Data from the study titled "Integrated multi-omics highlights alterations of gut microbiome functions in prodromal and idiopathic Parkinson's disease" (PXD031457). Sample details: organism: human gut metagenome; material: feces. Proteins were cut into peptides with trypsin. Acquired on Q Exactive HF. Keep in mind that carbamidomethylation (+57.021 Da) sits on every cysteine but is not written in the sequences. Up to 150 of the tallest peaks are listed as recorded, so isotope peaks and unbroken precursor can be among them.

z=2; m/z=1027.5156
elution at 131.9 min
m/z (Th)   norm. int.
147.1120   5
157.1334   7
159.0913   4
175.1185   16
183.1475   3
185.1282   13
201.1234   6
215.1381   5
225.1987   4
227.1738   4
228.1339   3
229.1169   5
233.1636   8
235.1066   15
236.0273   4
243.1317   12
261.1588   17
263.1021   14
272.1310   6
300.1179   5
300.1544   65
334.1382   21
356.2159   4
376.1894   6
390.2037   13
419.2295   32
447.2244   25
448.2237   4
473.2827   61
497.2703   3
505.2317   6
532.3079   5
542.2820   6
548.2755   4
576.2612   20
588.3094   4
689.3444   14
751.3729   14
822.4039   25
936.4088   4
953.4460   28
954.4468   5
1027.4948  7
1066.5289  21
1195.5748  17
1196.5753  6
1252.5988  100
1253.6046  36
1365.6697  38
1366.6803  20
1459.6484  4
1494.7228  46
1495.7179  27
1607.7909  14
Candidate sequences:
* LADFIEIGELMAYDALNR (prob. 99%)
Molecular formula: C92H144N22O29S
Intensity explained: 89%
Bonds covered: 14 of 17
Observed mass: 2053.017 Da
Stretches of unproven order: L1-A2, A15-N17
Fragment matches: y1+ +R = 175.1185, y4+ +ALN = 473.2827, y5+ +D = 588.3094, y6+ +Y = 751.3729, y7+ +A = 822.4039, y8+ +M = 953.4460, y9+ +L = 1066.5289, y10+ +E = 1195.5748, y11+ +G = 1252.5988, y12+ +I = 1365.6697, y13+ +E = 1494.7228, y14+ +I = 1607.7909, b2+ +LA = 185.1282, b3+ +D = 300.1544, b4+ +F = 447.2244, b6+ +IE = 689.3444, y2-NH3+ = 272.1310, a2+ = 157.1334, a4+ = 419.2295, internal IE-CO = 215.1381, internal LN = 228.1339, internal FI-CO = 233.1636, internal AY = 235.1066, internal IE = 243.1317, internal FI = 261.1588, internal DF = 263.1021, internal ADF = 334.1382, internal IEI = 356.2159, internal FIE = 390.2037, internal DFIE = 505.2317, b4+ iso1 = 448.2237, y8+ iso1 = 954.4468, y10+ iso1 = 1196.5753, y11+ iso1 = 1253.6046, y12+ iso1 = 1366.6803, y13+ iso1 = 1495.7179